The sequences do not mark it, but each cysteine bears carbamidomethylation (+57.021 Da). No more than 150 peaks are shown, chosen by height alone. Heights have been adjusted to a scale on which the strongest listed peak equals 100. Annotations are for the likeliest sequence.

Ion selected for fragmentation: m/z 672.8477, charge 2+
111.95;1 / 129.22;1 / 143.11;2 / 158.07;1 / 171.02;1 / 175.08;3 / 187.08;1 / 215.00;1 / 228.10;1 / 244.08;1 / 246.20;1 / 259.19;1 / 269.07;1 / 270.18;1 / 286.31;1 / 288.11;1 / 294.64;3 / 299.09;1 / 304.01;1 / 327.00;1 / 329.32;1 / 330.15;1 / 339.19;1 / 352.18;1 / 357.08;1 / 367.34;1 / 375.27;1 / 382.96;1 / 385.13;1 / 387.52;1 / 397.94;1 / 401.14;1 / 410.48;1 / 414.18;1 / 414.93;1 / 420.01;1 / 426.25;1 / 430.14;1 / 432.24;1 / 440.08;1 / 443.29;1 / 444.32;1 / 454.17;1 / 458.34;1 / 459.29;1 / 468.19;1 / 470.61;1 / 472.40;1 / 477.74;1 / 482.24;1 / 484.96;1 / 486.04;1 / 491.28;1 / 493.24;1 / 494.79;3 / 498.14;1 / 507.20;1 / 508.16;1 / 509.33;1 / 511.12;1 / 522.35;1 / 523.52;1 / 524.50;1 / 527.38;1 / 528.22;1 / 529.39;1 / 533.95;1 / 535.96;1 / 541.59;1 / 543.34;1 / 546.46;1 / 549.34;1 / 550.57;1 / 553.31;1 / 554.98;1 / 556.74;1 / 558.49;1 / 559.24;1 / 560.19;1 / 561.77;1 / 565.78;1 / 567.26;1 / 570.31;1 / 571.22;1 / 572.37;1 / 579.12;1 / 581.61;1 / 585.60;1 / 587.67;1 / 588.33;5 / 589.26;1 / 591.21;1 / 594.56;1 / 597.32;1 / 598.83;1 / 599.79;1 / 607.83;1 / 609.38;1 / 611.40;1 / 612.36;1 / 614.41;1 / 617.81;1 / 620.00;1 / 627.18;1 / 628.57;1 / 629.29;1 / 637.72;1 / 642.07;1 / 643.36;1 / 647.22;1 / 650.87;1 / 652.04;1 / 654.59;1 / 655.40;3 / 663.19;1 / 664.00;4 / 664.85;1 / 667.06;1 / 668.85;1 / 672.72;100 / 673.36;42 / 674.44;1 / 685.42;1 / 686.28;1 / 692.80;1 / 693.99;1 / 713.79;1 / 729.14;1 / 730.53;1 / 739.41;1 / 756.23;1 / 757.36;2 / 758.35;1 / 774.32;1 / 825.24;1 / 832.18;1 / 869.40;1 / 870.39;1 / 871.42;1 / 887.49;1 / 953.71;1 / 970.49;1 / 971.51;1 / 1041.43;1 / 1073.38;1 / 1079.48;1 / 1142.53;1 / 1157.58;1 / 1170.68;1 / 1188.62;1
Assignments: 158.07 y1-NH3, 175.08 y1, 228.10 b2, 357.08 b3-H2O, 375.27 b3, 414.18 b4-H2O, 432.24 b4, 440.08 y3-H2O, 458.34 y3, 486.04 y9 2+, 571.22 y4-H2O, 572.37 y4-H2O M+1, 664.00 prec-H2O 2+, 686.28 y5, 756.23 b8, 869.40 b9-H2O, 887.49 b9, 970.49 y9, 1170.68 b11, 1188.62 y11
Proposed sequence: [+43.0058]-LAFGGLGPMPWR
Confidence in the match: 0.80

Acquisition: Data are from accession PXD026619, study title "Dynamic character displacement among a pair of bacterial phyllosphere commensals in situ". Organisms in this study: Rhizobium sp. Leaf68 and Sphingomonas sp. Leaf257. Protease: trypsin. Mass spectrometer Orbitrap Fusion, fragmentation HCD. Fragment tolerance: 0.5 m/z.